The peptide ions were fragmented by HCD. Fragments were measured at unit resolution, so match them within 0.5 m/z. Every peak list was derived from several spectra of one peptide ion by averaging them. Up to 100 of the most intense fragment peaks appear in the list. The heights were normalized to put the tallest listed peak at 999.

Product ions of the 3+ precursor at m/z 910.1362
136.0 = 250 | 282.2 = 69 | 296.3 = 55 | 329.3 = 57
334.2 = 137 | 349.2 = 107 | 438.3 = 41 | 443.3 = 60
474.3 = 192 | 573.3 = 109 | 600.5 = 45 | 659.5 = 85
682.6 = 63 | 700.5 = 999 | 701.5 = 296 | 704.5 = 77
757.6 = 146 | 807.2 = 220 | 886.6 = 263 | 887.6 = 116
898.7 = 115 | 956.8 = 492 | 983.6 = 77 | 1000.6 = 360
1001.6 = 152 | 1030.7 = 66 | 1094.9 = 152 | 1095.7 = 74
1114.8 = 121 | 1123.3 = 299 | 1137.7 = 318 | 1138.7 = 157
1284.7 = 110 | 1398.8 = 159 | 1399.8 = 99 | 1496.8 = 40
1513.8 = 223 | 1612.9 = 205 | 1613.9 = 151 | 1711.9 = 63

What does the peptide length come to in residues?
Length: 24 residues.

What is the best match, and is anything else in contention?
LLEQGYIVTVVDNFHNSVPEALDR
How sure: 0.99
Next best: none

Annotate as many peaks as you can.
| m/z | ion |
|---|---|
| 474.3 | y(4) |
| 700.5 | y(6) |
| 886.6 | y(8) |
| 1000.6 | y(9) |
| 1137.7 | y(10) |
| 1284.7 | y(11) |
| 1398.8 | y(12) |
| 1513.8 | y(13) |
| 757.6 | y(13)^2 |
| 1612.9 | y(14) |
| 807.2 | y(14)^2 |
| 1711.9 | y(15) |
| 956.8 | y(17)^2 |
| 1094.9 | y(19)^2 |
| 1123.3 | y(20)^2 |
| 704.5 | b(6) |
| 682.6 | y(6)-18 |
| 983.6 | y(9)-17 |
| 1496.8 | y(13)-17 |
| 136.0 | imm(Y) |
| 701.5 | y(6) isotope |
| 887.6 | y(8) isotope |
| 1001.6 | y(9) isotope |
| 1138.7 | y(10) isotope |
| 1399.8 | y(12) isotope |
| 1613.9 | y(14) isotope |